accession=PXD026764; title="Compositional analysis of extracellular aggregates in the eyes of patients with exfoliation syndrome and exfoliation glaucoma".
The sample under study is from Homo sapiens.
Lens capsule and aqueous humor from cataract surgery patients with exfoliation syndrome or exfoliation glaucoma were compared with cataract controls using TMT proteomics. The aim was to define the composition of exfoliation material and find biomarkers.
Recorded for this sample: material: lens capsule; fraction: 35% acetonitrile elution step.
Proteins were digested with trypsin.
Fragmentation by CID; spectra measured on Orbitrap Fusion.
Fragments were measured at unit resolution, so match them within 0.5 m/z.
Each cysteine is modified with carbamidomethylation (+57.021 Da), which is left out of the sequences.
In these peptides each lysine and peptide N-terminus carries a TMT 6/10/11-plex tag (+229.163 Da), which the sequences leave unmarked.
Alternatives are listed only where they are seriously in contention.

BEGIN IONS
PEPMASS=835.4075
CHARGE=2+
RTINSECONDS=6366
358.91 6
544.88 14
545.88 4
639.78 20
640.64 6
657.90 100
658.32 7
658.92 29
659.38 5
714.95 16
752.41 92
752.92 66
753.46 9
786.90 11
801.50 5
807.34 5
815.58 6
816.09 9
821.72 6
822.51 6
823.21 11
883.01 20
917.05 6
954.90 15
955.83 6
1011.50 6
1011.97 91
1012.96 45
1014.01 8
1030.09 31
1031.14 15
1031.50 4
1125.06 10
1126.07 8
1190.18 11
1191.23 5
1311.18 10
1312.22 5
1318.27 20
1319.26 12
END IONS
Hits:
  EWIGPAFCQWF	0.99
Explained intensity: 61% | Backbone bonds with an ion: 8 of 10 | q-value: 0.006 | Cleavage: one end was not made by the enzyme
Ion assignments: [(639.78, "y4"), (786.90, "y5"), (1011.97, "y8"), (1125.06, "y9"), (1311.18, "y10"), (358.91, "b1"), (544.88, "b2"), (657.90, "b3"), (714.95, "b4"), (883.01, "b6"), (1030.09, "b7"), (1190.18, "b8"), (1318.27, "b9"), (545.88, "b2 M+1"), (640.64, "y4 M+1"), (1012.96, "y8 M+1"), (1031.14, "b7 M+1"), (1126.07, "y9 M+1"), (1191.23, "b8 M+1"), (1312.22, "y10 M+1"), (1319.26, "b9 M+1")]